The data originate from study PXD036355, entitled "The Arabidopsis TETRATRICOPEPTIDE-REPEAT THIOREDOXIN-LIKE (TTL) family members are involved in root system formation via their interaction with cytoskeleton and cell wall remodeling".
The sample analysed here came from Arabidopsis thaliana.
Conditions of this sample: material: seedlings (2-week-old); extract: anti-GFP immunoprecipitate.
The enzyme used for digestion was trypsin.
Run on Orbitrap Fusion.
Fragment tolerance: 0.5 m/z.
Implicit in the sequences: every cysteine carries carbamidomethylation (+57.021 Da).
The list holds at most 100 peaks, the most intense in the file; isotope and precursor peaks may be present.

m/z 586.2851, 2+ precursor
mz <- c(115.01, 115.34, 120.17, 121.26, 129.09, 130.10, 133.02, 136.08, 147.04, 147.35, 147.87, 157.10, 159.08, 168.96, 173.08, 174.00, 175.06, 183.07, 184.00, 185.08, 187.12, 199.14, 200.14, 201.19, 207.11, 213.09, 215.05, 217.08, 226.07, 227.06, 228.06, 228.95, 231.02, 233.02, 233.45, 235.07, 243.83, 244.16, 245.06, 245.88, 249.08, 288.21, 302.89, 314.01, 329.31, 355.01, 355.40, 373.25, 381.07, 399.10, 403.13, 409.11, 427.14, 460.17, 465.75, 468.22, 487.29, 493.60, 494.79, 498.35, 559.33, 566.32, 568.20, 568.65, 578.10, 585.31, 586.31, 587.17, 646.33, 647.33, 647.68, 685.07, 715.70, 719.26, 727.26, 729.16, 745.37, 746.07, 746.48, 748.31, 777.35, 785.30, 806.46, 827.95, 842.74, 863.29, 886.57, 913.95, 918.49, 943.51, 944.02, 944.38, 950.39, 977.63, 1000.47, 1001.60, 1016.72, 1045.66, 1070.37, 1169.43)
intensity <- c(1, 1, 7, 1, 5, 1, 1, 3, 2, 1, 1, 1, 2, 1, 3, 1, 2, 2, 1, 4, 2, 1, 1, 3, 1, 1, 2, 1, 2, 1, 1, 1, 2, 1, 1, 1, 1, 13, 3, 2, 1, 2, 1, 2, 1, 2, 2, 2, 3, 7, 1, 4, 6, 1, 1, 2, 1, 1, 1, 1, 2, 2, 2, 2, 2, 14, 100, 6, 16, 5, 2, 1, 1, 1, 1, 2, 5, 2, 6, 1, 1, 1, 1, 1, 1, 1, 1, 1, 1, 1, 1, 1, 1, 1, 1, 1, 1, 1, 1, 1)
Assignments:
ion	m/z
y1 +K	147.04
y2 +P	244.16
y3 +E	373.25
y4 +W	559.33
y5 +S	646.33
y6 +V	745.37
b3 +(pyro)-QDS	314.01
b4 +L	427.14
y1-H2O	129.09
y2-H2O	226.07
b4-H2O	409.11
a2	199.14
imm W	159.08
y5 M+1	647.33
Top hit: (pyro)-QDSLVSWEPK - 99%
Modified residues: cyclisation to pyroglutamate on the N-terminus; Chemical formula: C53H78N12O18; Error: -0.0 ppm; Explained intensity: 21%; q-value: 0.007; Source protein: Beta-glucosidase 21 (BGLU21, Q9C525); Location: 366-375; Species: Arabidopsis thaliana; Order not shown by the fragments: Q1-S3